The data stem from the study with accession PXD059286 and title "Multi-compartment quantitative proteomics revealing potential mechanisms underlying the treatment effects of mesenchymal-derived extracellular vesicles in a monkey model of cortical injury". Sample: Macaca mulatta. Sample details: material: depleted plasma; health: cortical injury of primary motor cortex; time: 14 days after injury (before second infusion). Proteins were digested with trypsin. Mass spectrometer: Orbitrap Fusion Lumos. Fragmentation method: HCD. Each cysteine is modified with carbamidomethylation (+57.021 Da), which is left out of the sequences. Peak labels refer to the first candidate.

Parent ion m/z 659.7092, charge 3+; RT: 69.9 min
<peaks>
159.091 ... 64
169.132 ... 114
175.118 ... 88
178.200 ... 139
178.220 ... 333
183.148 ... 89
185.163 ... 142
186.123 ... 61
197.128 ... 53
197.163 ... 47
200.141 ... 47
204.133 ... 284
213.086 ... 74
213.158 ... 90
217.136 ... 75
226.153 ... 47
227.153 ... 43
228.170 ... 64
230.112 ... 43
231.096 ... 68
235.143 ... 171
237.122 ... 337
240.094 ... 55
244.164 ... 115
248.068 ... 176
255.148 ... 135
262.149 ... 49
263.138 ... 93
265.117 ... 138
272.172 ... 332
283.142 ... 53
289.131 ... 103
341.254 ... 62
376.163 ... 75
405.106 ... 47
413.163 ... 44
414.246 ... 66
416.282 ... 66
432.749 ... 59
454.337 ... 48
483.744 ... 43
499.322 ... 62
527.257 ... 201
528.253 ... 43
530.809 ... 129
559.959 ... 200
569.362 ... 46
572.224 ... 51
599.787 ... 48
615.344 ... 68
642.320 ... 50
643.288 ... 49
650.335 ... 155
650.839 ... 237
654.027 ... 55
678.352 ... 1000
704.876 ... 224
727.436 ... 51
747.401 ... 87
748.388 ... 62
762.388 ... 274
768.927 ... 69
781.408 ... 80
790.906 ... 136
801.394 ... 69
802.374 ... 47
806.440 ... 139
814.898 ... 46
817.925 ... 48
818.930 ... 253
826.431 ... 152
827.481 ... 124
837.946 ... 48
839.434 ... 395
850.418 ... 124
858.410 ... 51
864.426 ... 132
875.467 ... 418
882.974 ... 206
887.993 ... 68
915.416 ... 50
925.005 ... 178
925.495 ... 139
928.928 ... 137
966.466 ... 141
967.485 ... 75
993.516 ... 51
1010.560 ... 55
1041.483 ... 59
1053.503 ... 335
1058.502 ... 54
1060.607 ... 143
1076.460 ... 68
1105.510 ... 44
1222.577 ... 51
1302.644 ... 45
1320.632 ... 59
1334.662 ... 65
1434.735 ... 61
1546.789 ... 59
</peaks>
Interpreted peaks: 204.13 -> y2 +GK, 416.28 -> y4 +LV, 1010.56 -> y9, 704.88 -> y13(2+), 762.39 -> y14(2+) +D, 818.93 -> y15(2+) +L, 875.47 -> y16(2+) +L, 925.01 -> y17(2+) +V, 228.17 -> b2 +KV, 341.25 -> b3 +L, 454.34 -> b4 +L, 569.36 -> b5 +D, 781.41 -> b14(2+), 837.95 -> b15(2+) +L, 186.12 -> y2-18, 993.52 -> y9-17, 654.03 -> prec-17(3+)
Proposed sequence: KVLLDGVQNPRPEDLVGK (99%)
PTMs: none | Calculated mass: 1976.1055 Da | Matched intensity: 19% | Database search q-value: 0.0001 | Precursor neutral mass: 1976.106 Da